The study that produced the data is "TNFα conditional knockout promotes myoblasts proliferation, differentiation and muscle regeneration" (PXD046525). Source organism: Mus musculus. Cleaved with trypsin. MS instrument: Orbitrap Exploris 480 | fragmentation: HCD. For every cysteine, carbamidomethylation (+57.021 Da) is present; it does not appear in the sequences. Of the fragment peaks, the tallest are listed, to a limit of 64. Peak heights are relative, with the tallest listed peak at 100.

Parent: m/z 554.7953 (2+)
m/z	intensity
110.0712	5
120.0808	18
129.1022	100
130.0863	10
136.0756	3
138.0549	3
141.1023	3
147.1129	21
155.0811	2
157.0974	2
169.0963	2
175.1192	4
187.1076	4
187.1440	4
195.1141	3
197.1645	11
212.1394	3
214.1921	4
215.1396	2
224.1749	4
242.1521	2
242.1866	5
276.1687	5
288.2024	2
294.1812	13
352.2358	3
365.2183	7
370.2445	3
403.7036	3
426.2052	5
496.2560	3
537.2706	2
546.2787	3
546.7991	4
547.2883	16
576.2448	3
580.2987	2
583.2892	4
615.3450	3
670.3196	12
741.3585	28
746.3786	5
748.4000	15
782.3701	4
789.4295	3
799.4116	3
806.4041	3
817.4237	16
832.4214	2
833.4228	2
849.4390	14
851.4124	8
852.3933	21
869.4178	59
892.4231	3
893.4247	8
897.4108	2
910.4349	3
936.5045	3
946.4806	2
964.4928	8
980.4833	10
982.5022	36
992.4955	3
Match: KIQASS(-h2o)M(ox)AFK - 0.45 / KIQAS(-h2o)SM(ox)AFK - 0.45 / anything else - 0.10
Protein's organism: Mus musculus
Observed mass: 1107.576 Da
Peak assignments, taking the likeliest candidate: 120.0808 immonium F | 129.1022 y1-H2O | 130.0863 y1-NH3 | 147.1129 y1 | 214.1921 a2 | 224.1749 b2-H2O | 242.1866 b2 | 276.1687 y2-H2O | 294.1812 y2 | 352.2358 b3-H2O | 365.2183 y3 | 370.2445 b3 | 546.2787 parent-NH3^2+ | 980.4833 y9